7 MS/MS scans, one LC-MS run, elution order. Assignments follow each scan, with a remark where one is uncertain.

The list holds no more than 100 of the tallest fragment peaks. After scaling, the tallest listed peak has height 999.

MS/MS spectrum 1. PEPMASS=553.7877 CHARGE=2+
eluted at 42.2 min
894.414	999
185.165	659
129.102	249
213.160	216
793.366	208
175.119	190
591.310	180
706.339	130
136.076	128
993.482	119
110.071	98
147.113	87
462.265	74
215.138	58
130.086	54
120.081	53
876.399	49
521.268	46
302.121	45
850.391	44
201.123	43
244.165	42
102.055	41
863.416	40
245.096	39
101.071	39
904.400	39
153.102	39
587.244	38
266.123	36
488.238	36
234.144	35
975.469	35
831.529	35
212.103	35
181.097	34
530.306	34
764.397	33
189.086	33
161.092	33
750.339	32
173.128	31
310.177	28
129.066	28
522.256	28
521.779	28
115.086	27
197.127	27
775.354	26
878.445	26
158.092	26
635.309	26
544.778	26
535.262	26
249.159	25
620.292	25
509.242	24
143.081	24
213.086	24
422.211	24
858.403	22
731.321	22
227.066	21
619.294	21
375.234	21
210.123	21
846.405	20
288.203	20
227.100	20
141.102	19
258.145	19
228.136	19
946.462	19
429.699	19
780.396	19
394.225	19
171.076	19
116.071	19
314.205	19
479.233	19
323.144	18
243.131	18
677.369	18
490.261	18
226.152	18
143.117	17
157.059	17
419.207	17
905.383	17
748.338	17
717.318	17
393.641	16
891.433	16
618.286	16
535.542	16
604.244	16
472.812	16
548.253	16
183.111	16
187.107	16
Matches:
1) IVTSDESSIR, 99%
Modified residues: none
Molecular formula: C45H79N13O19
Monoisotopic mass: 1105.5615 Da
Bond coverage: 9 of 9
Annotation: 175.119 = y1, 288.203 = y2, 375.234 = y3, 462.265 = y4, 591.310 = y5, 706.339 = y6, 793.366 = y7, 894.414 = y8, 993.482 = y9, 213.160 = b2, 314.205 = b3, 158.092 = y1-NH3, 775.354 = y7-H2O, 876.399 = y8-H2O, 975.469 = y9-H2O, 488.238 = y9-H2O²⁺, 185.165 = a2, 544.778 = p-H2O²⁺, 161.092 = int(TS-CO), 171.076 = int(TS-H2O), 173.128 = int(VT-CO), 183.111 = int(VT-H2O), 189.086 = int(TS), 201.123 = int(VT), 102.055 = immonium E

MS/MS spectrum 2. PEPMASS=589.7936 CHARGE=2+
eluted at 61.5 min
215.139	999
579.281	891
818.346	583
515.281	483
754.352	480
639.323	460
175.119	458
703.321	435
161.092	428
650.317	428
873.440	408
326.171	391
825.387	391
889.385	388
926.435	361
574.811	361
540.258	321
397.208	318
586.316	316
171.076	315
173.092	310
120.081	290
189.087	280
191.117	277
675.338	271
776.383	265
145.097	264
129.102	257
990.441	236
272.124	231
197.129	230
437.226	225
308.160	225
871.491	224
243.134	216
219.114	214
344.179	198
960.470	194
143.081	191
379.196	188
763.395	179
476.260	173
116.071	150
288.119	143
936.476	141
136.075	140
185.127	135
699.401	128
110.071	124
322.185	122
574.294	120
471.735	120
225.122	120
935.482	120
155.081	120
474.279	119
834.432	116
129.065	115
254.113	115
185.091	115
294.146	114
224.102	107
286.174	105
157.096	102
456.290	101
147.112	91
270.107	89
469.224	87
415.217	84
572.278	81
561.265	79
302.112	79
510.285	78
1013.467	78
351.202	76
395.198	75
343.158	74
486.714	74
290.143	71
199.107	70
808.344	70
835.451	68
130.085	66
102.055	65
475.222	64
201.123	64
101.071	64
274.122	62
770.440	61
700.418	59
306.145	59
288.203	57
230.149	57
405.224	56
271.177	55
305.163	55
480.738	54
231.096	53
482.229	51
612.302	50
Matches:
1) AFSPTTVNT(fo)GR, 85%
2) something unlisted, 15%
Modified residues: formylation on T9
Molecular formula: C50H79N15O18
Monoisotopic mass: 1177.5728 Da
Bond coverage: 7 of 10
Protein's organism: Mus musculus
Annotation: 175.119 = y1, 475.222 = y4, 574.294 = y5, 675.338 = y6, 776.383 = y7, 873.440 = y8, 437.226 = y8²⁺, 960.470 = y9, 480.738 = y9²⁺, 219.114 = b2, 306.145 = b3, 471.735 = y9-H2O²⁺, 191.117 = a2, 120.081 = immonium F

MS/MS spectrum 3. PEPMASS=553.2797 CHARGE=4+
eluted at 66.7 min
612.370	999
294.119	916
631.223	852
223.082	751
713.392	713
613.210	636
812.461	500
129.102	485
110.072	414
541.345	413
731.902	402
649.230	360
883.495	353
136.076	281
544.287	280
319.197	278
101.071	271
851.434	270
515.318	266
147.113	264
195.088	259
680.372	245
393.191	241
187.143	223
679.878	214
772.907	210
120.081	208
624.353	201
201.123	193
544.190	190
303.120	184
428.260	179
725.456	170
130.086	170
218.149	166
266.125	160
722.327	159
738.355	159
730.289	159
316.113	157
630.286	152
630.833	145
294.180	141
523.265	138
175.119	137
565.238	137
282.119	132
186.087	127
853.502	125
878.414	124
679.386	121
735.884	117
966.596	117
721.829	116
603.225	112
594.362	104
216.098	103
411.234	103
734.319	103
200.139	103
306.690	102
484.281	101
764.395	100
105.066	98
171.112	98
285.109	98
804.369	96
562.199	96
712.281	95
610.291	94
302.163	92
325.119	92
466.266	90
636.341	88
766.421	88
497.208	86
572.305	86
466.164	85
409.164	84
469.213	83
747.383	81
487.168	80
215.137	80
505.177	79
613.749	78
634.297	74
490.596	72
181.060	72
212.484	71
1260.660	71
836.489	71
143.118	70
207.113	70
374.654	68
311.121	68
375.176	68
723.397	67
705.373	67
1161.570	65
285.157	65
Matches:
1) (fo)-HHSDGSVSQSGHLQLPPVTAK, 85%
2) something unlisted, 15%
Modified residues: formylation on the N-terminus
Molecular formula: C94H148N30O32
Monoisotopic mass: 2209.0876 Da
Bond coverage: 13 of 20
Protein's organism: Mus musculus
Annotation: 147.113 = y1, 218.149 = y2, 319.197 = y3, 515.318 = y5, 612.370 = y6, 306.690 = y6²⁺, 725.456 = y7, 966.596 = y9, 624.353 = y12²⁺, 731.902 = y14²⁺, 303.120 = b2, 505.177 = b4, 562.199 = b5, 649.230 = b6, 325.119 = b6²⁺, 374.654 = b7²⁺, 129.102 = y1-H2O, 130.086 = y1-NH3, 200.139 = y2-H2O, 201.123 = y2-NH3, 594.362 = y6-H2O, 836.489 = y8-NH3, 679.386 = y13-H2O²⁺, 679.878 = y13-NH3²⁺, 285.109 = b2-H2O, 487.168 = b4-H2O, 544.190 = b5-H2O, 631.223 = b6-H2O, 316.113 = b6-H2O²⁺, 730.289 = b7-H2O, 409.164 = b8-H2O²⁺, 613.749 = b12-H2O²⁺, 734.319 = b14-H2O²⁺, 282.119 = int(SGH), 294.180 = int(PPV), 466.266 = int(PPVTA), 101.071 = immonium Q, 110.072 = immonium H

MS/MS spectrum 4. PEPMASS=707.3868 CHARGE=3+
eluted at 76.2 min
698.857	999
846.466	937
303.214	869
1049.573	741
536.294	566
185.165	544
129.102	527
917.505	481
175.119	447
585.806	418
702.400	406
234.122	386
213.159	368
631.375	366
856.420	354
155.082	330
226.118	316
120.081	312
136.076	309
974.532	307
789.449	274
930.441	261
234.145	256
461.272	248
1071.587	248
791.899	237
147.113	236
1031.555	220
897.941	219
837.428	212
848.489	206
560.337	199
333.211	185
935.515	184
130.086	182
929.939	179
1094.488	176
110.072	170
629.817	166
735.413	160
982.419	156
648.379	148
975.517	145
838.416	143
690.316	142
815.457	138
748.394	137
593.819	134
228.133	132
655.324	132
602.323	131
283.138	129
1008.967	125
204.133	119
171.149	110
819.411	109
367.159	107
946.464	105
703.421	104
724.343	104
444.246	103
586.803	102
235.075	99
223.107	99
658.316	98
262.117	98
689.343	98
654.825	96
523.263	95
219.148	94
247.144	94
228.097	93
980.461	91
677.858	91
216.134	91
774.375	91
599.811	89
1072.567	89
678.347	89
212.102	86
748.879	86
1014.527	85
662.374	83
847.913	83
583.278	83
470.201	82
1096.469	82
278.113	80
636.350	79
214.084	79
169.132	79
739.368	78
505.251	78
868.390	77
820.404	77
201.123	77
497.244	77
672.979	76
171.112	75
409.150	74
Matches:
1) VLLGAH(cam)SLSNPGAGSAAVQVSK, 70%
2) something unlisted, 30%
Annotation: 147.113 = y1, 234.145 = y2, 333.211 = y3, 461.272 = y4, 560.337 = y5, 631.375 = y6, 789.449 = y8, 846.466 = y9, 917.505 = y10, 974.532 = y11, 1071.587 = y12, 536.294 = y12²⁺, 897.941 = y19²⁺, 213.159 = b2, 648.379 = b6, 735.413 = b7, 848.489 = b8, 935.515 = b9, 1049.573 = b10, 602.323 = b12²⁺, 129.102 = y1-H2O, 130.086 = y1-NH3, 216.134 = y2-H2O, 444.246 = y4-NH3, 1031.555 = b10-H2O, 593.819 = b12-NH3²⁺, 185.165 = a2, 226.118 = int(PGA), 283.138 = int(PGAG), 110.072 = immonium H

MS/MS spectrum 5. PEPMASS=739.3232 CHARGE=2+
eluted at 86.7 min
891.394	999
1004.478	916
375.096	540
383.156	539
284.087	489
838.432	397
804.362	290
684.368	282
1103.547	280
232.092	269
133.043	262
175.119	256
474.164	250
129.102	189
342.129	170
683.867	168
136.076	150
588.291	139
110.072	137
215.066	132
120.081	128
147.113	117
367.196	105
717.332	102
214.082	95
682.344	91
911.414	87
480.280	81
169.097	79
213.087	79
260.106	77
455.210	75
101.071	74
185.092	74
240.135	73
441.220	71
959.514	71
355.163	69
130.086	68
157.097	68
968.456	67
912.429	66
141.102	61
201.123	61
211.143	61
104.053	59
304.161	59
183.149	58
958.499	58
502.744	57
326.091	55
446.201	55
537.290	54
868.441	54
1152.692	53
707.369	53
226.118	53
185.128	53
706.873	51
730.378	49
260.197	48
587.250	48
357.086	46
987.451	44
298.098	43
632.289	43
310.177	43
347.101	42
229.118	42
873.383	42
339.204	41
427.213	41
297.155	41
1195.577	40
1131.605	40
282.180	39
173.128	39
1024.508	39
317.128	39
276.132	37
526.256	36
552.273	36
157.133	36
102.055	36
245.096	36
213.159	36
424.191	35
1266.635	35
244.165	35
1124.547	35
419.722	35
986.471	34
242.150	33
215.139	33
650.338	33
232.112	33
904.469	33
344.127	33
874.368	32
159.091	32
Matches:
1) (fo)-DAC(cam)VISSEFHER, 80%
2) something unlisted, 20%
Annotation: 175.119 = y1, 304.161 = y2, 441.220 = y3, 588.291 = y4, 717.332 = y5, 804.362 = y6, 891.394 = y7, 446.201 = y7²⁺, 1004.478 = y8, 502.744 = y8²⁺, 1103.547 = y9, 552.273 = y9²⁺, 632.289 = y10²⁺, 215.066 = b2, 375.096 = b3, 474.164 = b4, 587.250 = b5, 424.191 = y3-NH3, 873.383 = y7-H2O, 874.368 = y7-NH3, 986.471 = y8-H2O, 987.451 = y8-NH3, 357.086 = b3-H2O, 347.101 = a3, 173.128 = int(IS-CO), 201.123 = int(IS), 213.159 = int(VI), 232.112 = int(C(cam)V-CO), 260.106 = int(C(cam)V), 102.055 = immonium E, 110.072 = immonium H, 120.081 = immonium F, 133.043 = immonium C(cam)

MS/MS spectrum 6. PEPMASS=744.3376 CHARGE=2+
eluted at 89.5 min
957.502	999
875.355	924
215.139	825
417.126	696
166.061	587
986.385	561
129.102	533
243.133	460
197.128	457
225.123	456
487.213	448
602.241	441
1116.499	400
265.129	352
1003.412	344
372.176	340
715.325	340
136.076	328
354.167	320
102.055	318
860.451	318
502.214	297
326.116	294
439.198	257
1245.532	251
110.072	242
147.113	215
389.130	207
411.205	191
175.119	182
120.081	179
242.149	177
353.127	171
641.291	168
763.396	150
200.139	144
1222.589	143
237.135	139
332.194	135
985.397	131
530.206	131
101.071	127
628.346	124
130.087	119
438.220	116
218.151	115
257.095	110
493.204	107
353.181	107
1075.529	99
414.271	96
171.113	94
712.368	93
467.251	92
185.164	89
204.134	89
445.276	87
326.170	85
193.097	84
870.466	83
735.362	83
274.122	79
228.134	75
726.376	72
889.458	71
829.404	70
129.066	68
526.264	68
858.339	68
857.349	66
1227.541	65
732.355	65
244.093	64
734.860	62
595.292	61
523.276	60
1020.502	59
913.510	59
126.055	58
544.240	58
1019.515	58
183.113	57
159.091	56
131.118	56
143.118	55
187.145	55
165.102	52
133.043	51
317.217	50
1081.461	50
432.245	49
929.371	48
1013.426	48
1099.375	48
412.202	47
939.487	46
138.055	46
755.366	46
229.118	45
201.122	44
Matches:
1) ELELQC(cam)LDGD(-h2o)DAK, 50%
2) ELELQC(cam)LDGDD(-h2o)AK, 40%
These differ only in where the modification sits.
Protein's organism: Mus musculus
Annotation (first sequence): 147.113 = y1, 218.151 = y2, 487.213 = y5, 602.241 = y6, 715.325 = y7, 875.355 = y8, 1003.412 = y9, 502.214 = y9²⁺, 1116.499 = y10, 1245.532 = y11, 243.133 = b2, 372.176 = b3, 129.102 = y1-H2O, 130.087 = y1-NH3, 200.139 = y2-H2O, 201.122 = y2-NH3, 857.349 = y8-H2O, 985.397 = y9-H2O, 986.385 = y9-NH3, 493.204 = y9-H2O²⁺, 225.123 = b2-H2O, 354.167 = b3-H2O, 467.251 = b4-H2O, 102.055 = a1, 215.139 = a2, 229.118 = int(LD), 242.149 = int(LQ), 274.122 = int(C(cam)L), 101.071 = immonium Q, 133.043 = immonium C(cam)

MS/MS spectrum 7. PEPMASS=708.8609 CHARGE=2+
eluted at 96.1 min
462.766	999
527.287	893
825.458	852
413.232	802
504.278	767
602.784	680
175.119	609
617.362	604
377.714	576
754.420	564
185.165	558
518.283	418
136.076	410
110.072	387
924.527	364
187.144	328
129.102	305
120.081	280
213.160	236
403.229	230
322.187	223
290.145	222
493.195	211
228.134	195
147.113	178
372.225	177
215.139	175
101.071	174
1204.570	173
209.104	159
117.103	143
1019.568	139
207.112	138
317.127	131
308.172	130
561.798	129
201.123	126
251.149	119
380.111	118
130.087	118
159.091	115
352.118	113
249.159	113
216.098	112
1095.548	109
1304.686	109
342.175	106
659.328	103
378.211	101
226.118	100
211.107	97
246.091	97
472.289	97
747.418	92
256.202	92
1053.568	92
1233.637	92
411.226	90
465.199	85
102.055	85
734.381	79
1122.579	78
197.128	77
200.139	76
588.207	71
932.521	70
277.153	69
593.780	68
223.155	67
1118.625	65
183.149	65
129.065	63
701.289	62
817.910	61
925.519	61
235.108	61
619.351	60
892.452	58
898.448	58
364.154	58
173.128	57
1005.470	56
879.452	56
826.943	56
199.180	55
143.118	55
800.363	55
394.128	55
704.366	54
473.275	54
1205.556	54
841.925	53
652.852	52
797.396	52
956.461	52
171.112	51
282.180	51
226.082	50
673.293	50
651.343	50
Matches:
1) VIC(triox)EVAHITLDR, 90%
Modified residues: trioxidation on C3
Molecular formula: C59H101N17O21S
Monoisotopic mass: 1415.7079 Da
Bond coverage: 11 of 11
Annotation: 175.119 = y1, 290.145 = y2, 403.229 = y3, 504.278 = y4, 617.362 = y5, 754.420 = y6, 377.714 = y6²⁺, 825.458 = y7, 413.232 = y7²⁺, 924.527 = y8, 462.766 = y8²⁺, 1053.568 = y9, 527.287 = y9²⁺, 1204.570 = y10, 602.784 = y10²⁺, 659.328 = y11²⁺, 213.160 = b2, 364.154 = b3, 493.195 = b4, 800.363 = b7, 518.283 = y9-H2O²⁺, 593.780 = y10-H2O²⁺, 185.165 = a2, 465.199 = a4, 143.118 = int(VA-CO), 171.112 = int(VA), 187.144 = int(IT-CO), 197.128 = int(IT-H2O), 209.104 = int(AH), 215.139 = int(IT), 223.155 = int(HI-CO), 251.149 = int(HI), 308.172 = int(VAH), 322.187 = int(AHI), 380.111 = int(C(triox)EV), 394.128 = int(IC(triox)E), 102.055 = immonium E, 110.072 = immonium H

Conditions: Sample from Mus musculus. Sample details: genotype: wild type; material: spleen; extract: integral membrane fraction (carbonate-extracted); time: adult. Protease used: trypsin.